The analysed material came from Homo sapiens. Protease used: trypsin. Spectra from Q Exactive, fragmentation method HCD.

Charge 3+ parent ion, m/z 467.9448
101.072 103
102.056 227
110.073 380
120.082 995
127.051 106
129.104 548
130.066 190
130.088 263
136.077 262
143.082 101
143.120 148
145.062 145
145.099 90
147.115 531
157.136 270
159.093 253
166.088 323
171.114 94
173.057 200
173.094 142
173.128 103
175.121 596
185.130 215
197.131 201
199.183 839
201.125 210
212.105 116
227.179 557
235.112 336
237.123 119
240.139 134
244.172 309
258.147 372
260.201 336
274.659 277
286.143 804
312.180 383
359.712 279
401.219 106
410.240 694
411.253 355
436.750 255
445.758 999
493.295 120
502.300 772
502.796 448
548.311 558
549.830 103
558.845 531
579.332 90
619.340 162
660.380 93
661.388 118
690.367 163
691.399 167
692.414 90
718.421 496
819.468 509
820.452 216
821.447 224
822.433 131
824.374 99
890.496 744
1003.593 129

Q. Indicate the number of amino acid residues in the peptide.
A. 13 residues long.

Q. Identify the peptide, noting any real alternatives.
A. {"DGILLATGLHVHR": "99%"}

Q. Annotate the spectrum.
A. {"H immonium": 110.073, "int(GI-CO)": 143.120, "a_2": 145.062, "int(AT-CO)": 145.099, "int(LA-CO)": 157.136, "int(GI)": 171.114, "b_2": 173.057, "int(AT)": 173.094, "y_1": 175.121, "int(LA)": 185.130, "int(IL-CO)": 199.183, "int(IL)": 227.179, "a_3": 258.147, "y_4 2+": 274.659, "b_3": 286.143, "y_2": 312.180, "y_6 2+": 359.712, "y_7 2+": 410.240, "y_3": 411.253, "y_8-H2O 2+": 436.750, "y_8 2+": 445.758, "y_9-H2O 2+": 493.295, "y_9 2+": 502.300, "y_4": 548.311, "y_10-H2O 2+": 549.830, "y_10 2+": 558.845, "y_5": 661.388, "y_6": 718.421, "y_7": 819.468, "y_8": 890.496, "y_9": 1003.593}

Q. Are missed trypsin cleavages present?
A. Missed cleavages: none.

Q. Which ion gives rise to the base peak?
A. m/z 445.758 is identified as y_8 2+, representing the last 8 residues (ATGLHVHR), charge 2+.